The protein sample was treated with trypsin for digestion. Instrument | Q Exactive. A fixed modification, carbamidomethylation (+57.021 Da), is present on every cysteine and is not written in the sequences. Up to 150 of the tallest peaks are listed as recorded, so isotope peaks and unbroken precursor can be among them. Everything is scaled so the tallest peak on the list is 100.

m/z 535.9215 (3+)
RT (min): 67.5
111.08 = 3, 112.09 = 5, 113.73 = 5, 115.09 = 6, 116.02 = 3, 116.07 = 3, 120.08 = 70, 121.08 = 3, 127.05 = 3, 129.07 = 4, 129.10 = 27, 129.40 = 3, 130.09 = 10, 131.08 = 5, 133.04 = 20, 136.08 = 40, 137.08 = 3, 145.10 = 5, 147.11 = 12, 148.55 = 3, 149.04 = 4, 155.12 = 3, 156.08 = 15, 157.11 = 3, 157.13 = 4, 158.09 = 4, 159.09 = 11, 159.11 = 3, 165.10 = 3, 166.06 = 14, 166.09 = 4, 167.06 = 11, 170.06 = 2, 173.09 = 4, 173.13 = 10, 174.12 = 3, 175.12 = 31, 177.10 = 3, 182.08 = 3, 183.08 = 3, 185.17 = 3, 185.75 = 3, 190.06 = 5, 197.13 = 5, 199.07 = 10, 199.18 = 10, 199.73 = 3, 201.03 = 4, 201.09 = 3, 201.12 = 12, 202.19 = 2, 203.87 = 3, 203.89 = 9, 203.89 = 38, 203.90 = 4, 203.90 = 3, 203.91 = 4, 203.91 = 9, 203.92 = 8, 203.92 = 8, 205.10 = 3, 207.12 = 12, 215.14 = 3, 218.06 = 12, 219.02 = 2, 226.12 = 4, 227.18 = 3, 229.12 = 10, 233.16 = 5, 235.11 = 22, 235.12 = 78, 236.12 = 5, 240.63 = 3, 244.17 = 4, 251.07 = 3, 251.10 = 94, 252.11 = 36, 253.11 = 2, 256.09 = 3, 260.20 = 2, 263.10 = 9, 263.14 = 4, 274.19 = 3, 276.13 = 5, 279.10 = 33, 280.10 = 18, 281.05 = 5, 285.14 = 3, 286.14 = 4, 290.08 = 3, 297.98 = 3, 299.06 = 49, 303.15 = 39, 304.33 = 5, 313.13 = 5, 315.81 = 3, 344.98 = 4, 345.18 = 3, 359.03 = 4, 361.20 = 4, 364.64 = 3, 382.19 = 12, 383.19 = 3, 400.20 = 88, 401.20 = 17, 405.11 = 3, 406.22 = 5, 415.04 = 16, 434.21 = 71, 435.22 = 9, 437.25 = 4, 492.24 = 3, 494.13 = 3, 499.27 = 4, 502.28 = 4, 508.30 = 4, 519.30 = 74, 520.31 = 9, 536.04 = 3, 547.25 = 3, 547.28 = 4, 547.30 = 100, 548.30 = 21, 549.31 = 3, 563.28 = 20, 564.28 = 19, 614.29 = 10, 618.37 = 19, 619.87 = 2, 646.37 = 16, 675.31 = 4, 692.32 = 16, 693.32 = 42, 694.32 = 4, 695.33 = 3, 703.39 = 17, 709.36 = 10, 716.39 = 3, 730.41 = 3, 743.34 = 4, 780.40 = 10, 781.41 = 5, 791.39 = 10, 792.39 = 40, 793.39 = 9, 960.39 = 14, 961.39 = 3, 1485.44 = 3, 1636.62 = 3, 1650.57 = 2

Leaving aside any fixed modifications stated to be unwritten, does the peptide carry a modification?
No.

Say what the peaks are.
166.09 = y1 +F, 303.15 = y2 +H, 400.20 = y3 +P, 499.27 = y4 +V, 614.29 = y5 +D, 743.34 = y6 +E, 960.39 = y8 +GC, 434.21 = b3 +RYN, 547.30 = b4 +I, 646.37 = b5 +V, 703.39 = b6 +G, 285.14 = y2-H2O, 382.19 = y3-H2O, 406.22 = a3, 519.30 = a4, 618.37 = a5, 405.11 = internal-CED, 112.09 = imm(R-NH3), 120.08 = imm(F), 133.04 = imm(C(cam)), 136.08 = imm(Y), 121.08 = imm(F) 13C, 137.08 = imm(Y) 13C, 383.19 = y3-H2O 13C, 401.20 = y3 13C, 435.22 = b3 13C, 520.31 = a4 13C, 548.30 = b4 13C, 549.31 = b4 13C2, 961.39 = y8 13C

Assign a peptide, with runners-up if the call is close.
* RYNIVGCEDVPHF, 0.99